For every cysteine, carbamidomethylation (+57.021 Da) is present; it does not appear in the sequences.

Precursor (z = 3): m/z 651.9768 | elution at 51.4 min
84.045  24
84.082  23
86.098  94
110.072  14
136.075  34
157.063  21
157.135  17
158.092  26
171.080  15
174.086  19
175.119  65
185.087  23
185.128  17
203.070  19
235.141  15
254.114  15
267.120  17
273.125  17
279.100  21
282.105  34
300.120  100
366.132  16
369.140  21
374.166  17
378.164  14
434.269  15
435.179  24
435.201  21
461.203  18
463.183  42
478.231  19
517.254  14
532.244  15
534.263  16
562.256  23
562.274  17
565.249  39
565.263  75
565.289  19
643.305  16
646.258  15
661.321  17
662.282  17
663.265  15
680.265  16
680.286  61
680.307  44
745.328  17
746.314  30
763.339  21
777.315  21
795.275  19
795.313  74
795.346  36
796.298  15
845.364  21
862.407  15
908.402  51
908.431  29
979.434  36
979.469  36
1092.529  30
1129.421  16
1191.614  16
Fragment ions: 86.10 [imm. L/I], 136.08 [imm. Y], 157.14 [LA-CO internal], 158.09 [y1-NH3], 174.09 [a2], 175.12 [y1], 185.13 [LA internal], 203.07 [SD internal], 273.13 [y2-NH3], 279.10 [DY internal], 282.11 [b3-NH3], 300.12 [PSD internal], 366.13 [SDY internal], 369.14 [b4-NH3], 374.17 [y3-NH3], 378.16 [DYV internal], 461.20 [y4-NH3], 463.18 [PSDY internal], 478.23 [y4], 562.26 [PSDYV internal], 565.26 [y5], 646.26 [b6-H2O], 661.32 [PSDYVV internal], 662.28 [y6-H2O], 663.27 [y6-NH3], 680.29 [y6], 745.33 [b7-H2O], 746.31 [b7-NH3], 763.34 [b7], 777.32 [y7-H2O], 795.31 [y7], 845.36 [b8-NH3], 862.41 [b8], 908.40 [y8], 979.43 [y9], 1092.53 [y10], 1191.61 [y11]
Suggested sequence: NSPSDYVVLAIDDSSTDR (confident)
Modified residues: none; Formula: C81H128N22O34; Calculated mass: 1952.8963 Da; Matched intensity: 67%; Observed mass: 1952.909 Da

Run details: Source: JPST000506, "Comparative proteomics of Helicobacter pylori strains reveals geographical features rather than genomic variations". Sample conditions: organism: Helicobacter pylori. The digestion used trypsin.